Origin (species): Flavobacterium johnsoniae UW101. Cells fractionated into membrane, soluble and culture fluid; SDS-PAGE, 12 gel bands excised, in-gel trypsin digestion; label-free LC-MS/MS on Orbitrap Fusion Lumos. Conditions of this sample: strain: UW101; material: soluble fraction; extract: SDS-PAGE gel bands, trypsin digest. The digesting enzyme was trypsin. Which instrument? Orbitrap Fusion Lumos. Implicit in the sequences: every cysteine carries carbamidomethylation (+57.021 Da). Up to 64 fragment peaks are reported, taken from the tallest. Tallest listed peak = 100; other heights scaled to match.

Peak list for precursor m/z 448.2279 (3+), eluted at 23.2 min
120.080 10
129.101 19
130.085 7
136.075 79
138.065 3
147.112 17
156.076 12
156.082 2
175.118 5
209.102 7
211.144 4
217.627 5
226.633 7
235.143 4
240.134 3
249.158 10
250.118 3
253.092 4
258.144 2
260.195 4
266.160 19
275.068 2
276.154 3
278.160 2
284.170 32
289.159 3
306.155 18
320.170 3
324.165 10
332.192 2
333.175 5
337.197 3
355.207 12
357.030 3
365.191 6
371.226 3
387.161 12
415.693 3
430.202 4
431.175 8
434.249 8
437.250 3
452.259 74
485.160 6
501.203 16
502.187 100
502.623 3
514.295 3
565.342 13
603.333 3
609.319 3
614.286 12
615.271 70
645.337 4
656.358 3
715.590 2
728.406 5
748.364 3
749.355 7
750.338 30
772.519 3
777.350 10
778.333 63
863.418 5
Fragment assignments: {"147.112": "y1", "284.170": "y2", "355.207": "y3", "452.259": "y4", "226.633": "y4^2+", "565.342": "y5", "728.406": "y6", "387.161": "b3", "502.187": "b4", "615.271": "b5", "778.333": "b6", "129.101": "y1-18", "130.085": "y1-17", "266.160": "y2-18", "337.197": "y3-18", "434.249": "y4-18", "485.160": "b4-17", "750.338": "a6", "209.102": "internal AH", "211.144": "internal IP", "306.155": "internal PAH", "136.075": "immonium Y"}
Top candidate: RN(deam)DDIYIPAHK (confident, 98%)
PTMs: deamidation on N2
Chemical formula: C59H91N17O19
Precursor error: -4.3 ppm
Bonds covered: 8 of 10
Source protein: UDP-N-acetylglucosamine 1-carboxyvinyltransferase (murA, A5FNP8)
Neutral mass: 1341.662 Da